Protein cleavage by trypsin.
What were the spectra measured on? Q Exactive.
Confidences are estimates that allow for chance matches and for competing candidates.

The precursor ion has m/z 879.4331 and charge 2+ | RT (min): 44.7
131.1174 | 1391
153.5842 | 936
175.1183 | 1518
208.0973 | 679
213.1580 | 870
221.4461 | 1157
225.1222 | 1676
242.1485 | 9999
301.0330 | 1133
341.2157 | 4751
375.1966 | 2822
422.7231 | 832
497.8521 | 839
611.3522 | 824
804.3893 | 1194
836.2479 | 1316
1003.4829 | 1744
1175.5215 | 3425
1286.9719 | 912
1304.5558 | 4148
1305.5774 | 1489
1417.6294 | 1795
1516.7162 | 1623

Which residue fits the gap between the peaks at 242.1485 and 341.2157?
Here the gap is 99.0672, a match for valine (V) with its residue mass of 99.0684.

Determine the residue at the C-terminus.
Arginine (R).

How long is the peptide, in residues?
Number of residues: 16.

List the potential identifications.
#1 IQVIEGDQATVNDAER [0.99]

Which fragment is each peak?
y(1) = 175.1183; internal-VI = 213.1580; b(2)-17 = 225.1222; b(2) = 242.1485; b(3) = 341.2157; y(3) = 375.1966; y(7) = 804.3893; y(9) = 1003.4829; y(11) = 1175.5215; y(12) = 1304.5558; y(13) = 1417.6294; y(14) = 1516.7162

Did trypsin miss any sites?
No missed sites.